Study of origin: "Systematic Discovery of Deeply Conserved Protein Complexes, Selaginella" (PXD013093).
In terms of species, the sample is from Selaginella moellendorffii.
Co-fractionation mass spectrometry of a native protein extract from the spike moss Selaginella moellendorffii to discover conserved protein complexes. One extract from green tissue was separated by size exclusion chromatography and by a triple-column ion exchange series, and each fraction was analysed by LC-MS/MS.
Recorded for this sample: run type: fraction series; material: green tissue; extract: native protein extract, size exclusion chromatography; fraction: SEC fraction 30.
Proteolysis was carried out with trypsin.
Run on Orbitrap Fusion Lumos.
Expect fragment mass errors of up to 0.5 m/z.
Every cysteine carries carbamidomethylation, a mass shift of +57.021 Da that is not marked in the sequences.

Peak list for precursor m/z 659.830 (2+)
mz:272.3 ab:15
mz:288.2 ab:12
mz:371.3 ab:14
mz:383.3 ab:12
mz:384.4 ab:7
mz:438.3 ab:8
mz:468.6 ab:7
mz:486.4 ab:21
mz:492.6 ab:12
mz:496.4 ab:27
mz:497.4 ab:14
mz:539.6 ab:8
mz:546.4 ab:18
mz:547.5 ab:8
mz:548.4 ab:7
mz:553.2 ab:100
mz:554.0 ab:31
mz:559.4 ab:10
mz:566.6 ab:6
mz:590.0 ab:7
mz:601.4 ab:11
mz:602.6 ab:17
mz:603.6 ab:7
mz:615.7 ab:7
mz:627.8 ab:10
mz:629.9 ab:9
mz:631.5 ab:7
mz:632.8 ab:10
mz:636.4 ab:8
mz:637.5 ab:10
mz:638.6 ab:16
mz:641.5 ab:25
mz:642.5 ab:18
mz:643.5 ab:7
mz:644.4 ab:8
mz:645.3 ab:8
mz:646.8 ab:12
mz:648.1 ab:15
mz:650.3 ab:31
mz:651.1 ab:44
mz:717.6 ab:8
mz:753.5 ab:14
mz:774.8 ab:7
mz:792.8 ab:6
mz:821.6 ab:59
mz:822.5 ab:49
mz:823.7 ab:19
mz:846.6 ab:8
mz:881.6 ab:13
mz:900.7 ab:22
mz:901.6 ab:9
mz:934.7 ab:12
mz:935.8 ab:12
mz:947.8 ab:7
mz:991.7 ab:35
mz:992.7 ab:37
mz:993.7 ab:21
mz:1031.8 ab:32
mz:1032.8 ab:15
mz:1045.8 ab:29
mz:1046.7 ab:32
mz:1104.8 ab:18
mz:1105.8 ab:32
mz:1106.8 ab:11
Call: TWMFVDTPPPK, high
Mods: none
Formula: C63H91N13O16S
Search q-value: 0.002
Order not shown by the fragments: T1-W2, M3-F4, V5-D6, P8-K11
Fragment matches:
mz:272.3 ab:15 = ?
mz:288.2 ab:12 = b2
mz:371.3 ab:14 = ?
mz:383.3 ab:12 = ?
mz:384.4 ab:7 = ?
mz:438.3 ab:8 = y4
mz:468.6 ab:7 = ?
mz:486.4 ab:21 = ?
mz:492.6 ab:12 = ?
mz:496.4 ab:27 = ?
mz:497.4 ab:14 = ?
mz:539.6 ab:8 = y5
mz:546.4 ab:18 = ?
mz:547.5 ab:8 = ?
mz:548.4 ab:7 = ?
mz:553.2 ab:100 = ?
mz:554.0 ab:31 = ?
mz:559.4 ab:10 = ?
mz:566.6 ab:6 = ?
mz:590.0 ab:7 = ?
mz:601.4 ab:11 = ?
mz:602.6 ab:17 = ?
mz:603.6 ab:7 = ?
mz:615.7 ab:7 = ?
mz:627.8 ab:10 = ?
mz:629.9 ab:9 = ?
mz:631.5 ab:7 = ?
mz:632.8 ab:10 = ?
mz:636.4 ab:8 = y6-H2O
mz:637.5 ab:10 = ?
mz:638.6 ab:16 = ?
mz:641.5 ab:25 = ?
mz:642.5 ab:18 = ?
mz:643.5 ab:7 = ?
mz:644.4 ab:8 = ?
mz:645.3 ab:8 = ?
mz:646.8 ab:12 = ?
mz:648.1 ab:15 = ?
mz:650.3 ab:31 = ?
mz:651.1 ab:44 = prec-H2O 2+
mz:717.6 ab:8 = ?
mz:753.5 ab:14 = y7
mz:774.8 ab:7 = ?
mz:792.8 ab:6 = ?
mz:821.6 ab:59 = ?
mz:822.5 ab:49 = ?
mz:823.7 ab:19 = ?
mz:846.6 ab:8 = ?
mz:881.6 ab:13 = b7
mz:900.7 ab:22 = ?
mz:901.6 ab:9 = ?
mz:934.7 ab:12 = ?
mz:935.8 ab:12 = ?
mz:947.8 ab:7 = ?
mz:991.7 ab:35 = ?
mz:992.7 ab:37 = ?
mz:993.7 ab:21 = ?
mz:1031.8 ab:32 = y9
mz:1032.8 ab:15 = y9 isotope
mz:1045.8 ab:29 = ?
mz:1046.7 ab:32 = ?
mz:1104.8 ab:18 = ?
mz:1105.8 ab:32 = ?
mz:1106.8 ab:11 = ?